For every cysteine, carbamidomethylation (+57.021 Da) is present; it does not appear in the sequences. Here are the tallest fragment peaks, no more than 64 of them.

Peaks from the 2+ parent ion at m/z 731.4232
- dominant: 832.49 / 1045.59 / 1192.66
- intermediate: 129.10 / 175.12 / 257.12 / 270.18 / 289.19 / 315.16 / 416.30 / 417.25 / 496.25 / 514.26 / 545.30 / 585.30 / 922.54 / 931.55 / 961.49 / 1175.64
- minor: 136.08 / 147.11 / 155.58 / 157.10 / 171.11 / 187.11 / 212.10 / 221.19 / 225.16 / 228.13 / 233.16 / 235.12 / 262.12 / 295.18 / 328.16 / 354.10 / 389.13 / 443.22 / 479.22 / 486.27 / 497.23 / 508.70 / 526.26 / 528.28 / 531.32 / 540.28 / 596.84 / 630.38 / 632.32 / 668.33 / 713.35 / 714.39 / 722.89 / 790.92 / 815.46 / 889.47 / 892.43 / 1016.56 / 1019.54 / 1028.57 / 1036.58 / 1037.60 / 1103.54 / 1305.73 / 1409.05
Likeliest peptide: GVIFNVTTVDLKR 0.99
Precursor error: -2.2 ppm | Share of listed intensity explained: 56% | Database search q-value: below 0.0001 | Species: Homo sapiens | Precursor neutral mass: 1460.832 Da | Order not shown by the fragments: G1-V2, L11-K12
What each peak is: 832.49 y7; 1192.66 y10; 1045.59 y9; 931.55 y8; 514.26 b5-17; 270.18 b3; 417.25 b4; 175.12 y1; 129.10 a2; 416.30 y3; 315.16 internal-NVT; 1175.64 y10-17; 1028.57 y9-17; 714.39 b7-17; 262.12 internal-FN; 630.38 y5; 596.84 y10^2+; 531.32 y4; 157.10 b2; 1305.73 y11; 815.46 y7-17

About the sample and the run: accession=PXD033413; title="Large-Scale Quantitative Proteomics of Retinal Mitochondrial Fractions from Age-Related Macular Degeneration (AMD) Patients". The sample was taken from Homo sapiens. Sample details: material: retinal pigment epithelium, organelle-enriched fraction; clinical group: early AMD (Minnesota Grading System stage 2). The proteins had been digested by trypsin. Note that the instrument was Orbitrap Fusion Lumos.